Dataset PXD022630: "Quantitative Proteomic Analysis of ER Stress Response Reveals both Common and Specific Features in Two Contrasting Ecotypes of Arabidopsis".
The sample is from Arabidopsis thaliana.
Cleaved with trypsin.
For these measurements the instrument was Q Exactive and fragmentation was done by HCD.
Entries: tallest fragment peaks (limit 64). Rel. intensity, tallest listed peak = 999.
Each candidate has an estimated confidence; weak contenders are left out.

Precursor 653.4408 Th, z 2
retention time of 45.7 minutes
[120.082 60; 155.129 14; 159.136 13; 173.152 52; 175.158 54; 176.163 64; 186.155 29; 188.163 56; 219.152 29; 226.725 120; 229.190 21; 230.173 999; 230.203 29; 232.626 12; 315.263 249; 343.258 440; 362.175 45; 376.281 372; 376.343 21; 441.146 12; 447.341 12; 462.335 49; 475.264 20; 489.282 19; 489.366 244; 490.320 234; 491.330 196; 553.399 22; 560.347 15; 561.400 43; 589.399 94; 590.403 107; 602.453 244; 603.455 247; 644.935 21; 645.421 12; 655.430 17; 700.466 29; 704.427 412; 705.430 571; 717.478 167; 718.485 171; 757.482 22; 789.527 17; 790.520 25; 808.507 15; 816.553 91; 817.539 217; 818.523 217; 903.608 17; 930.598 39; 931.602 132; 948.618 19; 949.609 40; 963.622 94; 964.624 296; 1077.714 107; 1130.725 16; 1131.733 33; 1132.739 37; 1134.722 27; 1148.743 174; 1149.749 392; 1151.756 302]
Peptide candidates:
1) [TMT6plex]-LFVDILK[TMT6plex] 99%
Formula: C58[13C]8H110N10[15N]2O14
Calculated mass: 1304.8474 Da
Precursor mass error: +15.1 ppm
Intensity explained: 46%
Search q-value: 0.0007
Measured neutral mass: 1304.867 Da
Residues whose order the peaks leave open: none
What each peak is:
cleaved tag: 230.173
b1: 343.258
b4: 704.427
y1: 376.281
a1: 315.263
y2: 489.366
y3: 602.453
y4: 717.478
y6: 963.622
b3: 589.399
y5: 816.553
imm(F): 120.082
a2: 462.335
internal FVD: 362.175
a3: 561.400
b6: 930.598
internal FVDI: 475.264